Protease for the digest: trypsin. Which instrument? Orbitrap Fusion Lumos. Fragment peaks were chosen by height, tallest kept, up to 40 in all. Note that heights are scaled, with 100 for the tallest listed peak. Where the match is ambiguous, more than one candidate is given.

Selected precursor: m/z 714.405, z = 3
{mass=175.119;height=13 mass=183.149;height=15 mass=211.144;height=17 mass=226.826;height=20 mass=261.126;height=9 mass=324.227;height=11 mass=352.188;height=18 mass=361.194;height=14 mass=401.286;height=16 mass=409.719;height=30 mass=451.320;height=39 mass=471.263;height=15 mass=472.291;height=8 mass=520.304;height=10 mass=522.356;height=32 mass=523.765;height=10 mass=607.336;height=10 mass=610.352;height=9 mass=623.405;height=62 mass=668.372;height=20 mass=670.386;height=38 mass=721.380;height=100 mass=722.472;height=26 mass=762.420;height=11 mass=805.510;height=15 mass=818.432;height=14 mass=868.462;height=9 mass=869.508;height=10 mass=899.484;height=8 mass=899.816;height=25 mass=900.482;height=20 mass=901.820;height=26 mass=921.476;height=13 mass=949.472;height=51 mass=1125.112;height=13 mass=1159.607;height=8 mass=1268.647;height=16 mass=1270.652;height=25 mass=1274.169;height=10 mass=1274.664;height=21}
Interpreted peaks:
- 183.149: internal PI-CO
- 211.144: internal PI
- 261.126: internal IM(+15.99)
- 324.227: internal PII
- 451.320: y1
- 471.263: internal PIIM(+15.99)
- 520.304: b2
- 522.356: y2
- 607.336: b3
- 623.405: y3
- 721.380: b4
- 722.472: y4
- 805.510: y5-CH4SO
- 818.432: b5
- 869.508: y5
- 921.476: a6
- 949.472: b6
- 1159.607: b8
Proposed sequence: (+304.21)-SQSNPMPIIM(+15.99)VTAK(+304.21) (confidence 99%)
Monoisotopic mass: 2140.1881 Da
Matched intensity: 55%
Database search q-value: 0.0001
Observed mass: 2140.193 Da
Order taken from the database: S1-Q2, P7-I8